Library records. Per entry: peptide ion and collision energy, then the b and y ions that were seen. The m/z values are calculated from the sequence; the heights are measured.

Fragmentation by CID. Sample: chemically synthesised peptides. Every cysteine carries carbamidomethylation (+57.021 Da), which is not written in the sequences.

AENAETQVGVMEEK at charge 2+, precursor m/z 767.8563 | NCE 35
276.155:6 = y2
315.130:7 = b3
386.167:9 = b4
405.198:16 = y3
510.755:1 = y9(2+)
515.210:16 = b5
536.238:75 = y4
616.257:9 = b6
635.307:12 = y5
667.816:23 = y12(2+)
692.328:100 = y6
732.338:3 = y13(2+)
744.316:17 = b7
791.397:46 = y7
843.384:42 = b8
900.406:10 = b9
919.455:24 = y8
999.474:47 = b10
1020.503:68 = y9
1130.515:21 = b11
1149.546:36 = y10
1220.583:12 = y11
1259.557:12 = b12
1334.626:6 = y12
1388.600:8 = b13

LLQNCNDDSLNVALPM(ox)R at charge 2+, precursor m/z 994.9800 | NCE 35
322.154:1 = y2
355.234:31 = b3
419.207:100 = y3
469.277:6 = b4
532.291:39 = y4
603.328:51 = y5
629.308:2 = b5
702.397:13 = y6
743.350:2 = b6
816.440:24 = y7
817.867:13 = y14(2+)
858.377:6 = b7
881.896:30 = y15(2+)
929.524:7 = y8
938.438:3 = y16(2+)
973.404:10 = b8
1016.556:12 = y9
1060.436:2 = b9
1131.583:9 = y10
1173.521:7 = b10
1246.610:6 = y11
1287.563:7 = b11
1360.653:9 = y12
1386.632:31 = b12
1457.669:23 = b13
1520.683:5 = y13
1570.753:64 = b14
1634.726:9 = y14
1814.841:2 = b16

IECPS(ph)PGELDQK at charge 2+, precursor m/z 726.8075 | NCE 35
243.134:7 = b2
275.171:7 = y2
345.177:3 = y6(2+)
390.198:7 = y3
393.703:2 = y7(2+)
403.165:46 = b3
477.202:1 = y8(2+)
500.217:2 = b4
503.282:13 = y4
525.729:4 = y9(2+)
605.744:100 = y10(2+)
667.216:7 = b5
670.265:19 = y11(2+)
689.346:5 = y6
786.399:18 = y7
821.290:1 = b7
950.333:5 = b8
953.398:10 = y8
1050.450:70 = y9
1063.417:5 = b9
1178.443:16 = b10
1210.481:9 = y10
1306.502:2 = b11

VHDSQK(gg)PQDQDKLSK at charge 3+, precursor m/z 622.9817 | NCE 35
220.100:9 = b4(2+)
234.145:2 = y2
237.135:24 = b2
238.166:3 = y4(2+)
347.229:2 = y3
352.162:8 = b3
405.199:7 = b6(2+)
439.194:2 = b4
453.725:2 = b7(2+)
475.324:9 = y4
517.754:4 = b8(2+)
529.777:30 = y9(2+)
567.252:5 = b5
575.268:9 = b9(2+)
590.351:100 = y5
639.297:1 = b10(2+)
650.846:10 = y10(2+)
696.811:10 = b11(2+)
714.876:3 = y11(2+)
718.409:9 = y6
758.392:21 = y12(2+)
760.858:1 = b12(2+)
809.390:17 = b6
815.905:76 = y13(2+)
817.400:8 = b13(2+)
833.436:8 = y7
860.916:9 = b14(2+)
884.435:5 = y14(2+)
1058.548:15 = y9

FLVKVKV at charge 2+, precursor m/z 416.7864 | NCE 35
246.181:4 = y2
261.160:34 = b2
286.710:4 = y5(2+)
343.252:9 = y6(2+)
345.250:7 = y3
358.247:13 = b6(2+)
360.228:5 = b3
473.345:18 = y4
488.323:3 = b4
572.413:100 = y5
587.392:9 = b5
685.497:7 = y6
715.487:9 = b6

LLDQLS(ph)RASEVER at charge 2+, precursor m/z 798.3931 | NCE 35
304.162:4 = y2
403.230:36 = y3
423.725:6 = y7(2+)
453.726:6 = b7(2+)
470.261:27 = b4
532.273:10 = y4
583.345:6 = b5
619.305:100 = y5
627.796:14 = y10(2+)
646.816:1 = b11(2+)
685.309:34 = y11(2+)
690.342:19 = y6
711.337:5 = b12(2+)
741.851:20 = y12(2+)
846.443:18 = y7
906.444:6 = b7
977.482:11 = b8
1013.441:7 = y8
1064.514:1 = b9
1126.525:3 = y9
1193.556:18 = b10
1254.584:2 = y10
1292.625:9 = b11
1421.667:11 = b12

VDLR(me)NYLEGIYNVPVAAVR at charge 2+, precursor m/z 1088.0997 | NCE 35
612.383:1 = y6
981.052:100 = y17(2+)
988.557:1 = y9
1017.536:2 = b8
1158.663:5 = y11
1563.853:2 = y14

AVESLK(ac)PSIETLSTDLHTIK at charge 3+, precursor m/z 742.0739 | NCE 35
260.197:2 = y2
300.155:3 = b3
361.245:1 = y3
384.219:1 = b7(2+)
387.187:2 = b4
414.235:1 = y7(2+)
427.735:1 = b8(2+)
457.751:1 = y8(2+)
484.277:1 = b9(2+)
498.303:4 = y4
500.271:8 = b5
514.293:2 = y9(2+)
548.798:1 = b10(2+)
564.817:2 = y10(2+)
599.322:7 = b11(2+)
611.388:7 = y5
629.338:5 = y11(2+)
670.377:18 = b6
685.880:31 = y12(2+)
699.380:6 = b13(2+)
726.414:7 = y6
729.396:14 = y13(2+)
749.904:1 = b14(2+)
767.430:1 = b7
777.922:100 = y14(2+)
807.417:1 = b15(2+)
827.462:5 = y7
862.975:52 = y15(2+)
863.959:26 = b16(2+)
914.494:4 = y8
919.517:24 = y16(2+)
932.489:2 = b17(2+)
963.033:61 = y17(2+)
967.546:6 = b9
983.012:4 = b18(2+)
1027.578:51 = y9
1039.554:3 = b19(2+)
1096.589:2 = b10
1128.626:2 = y10
1554.837:1 = y14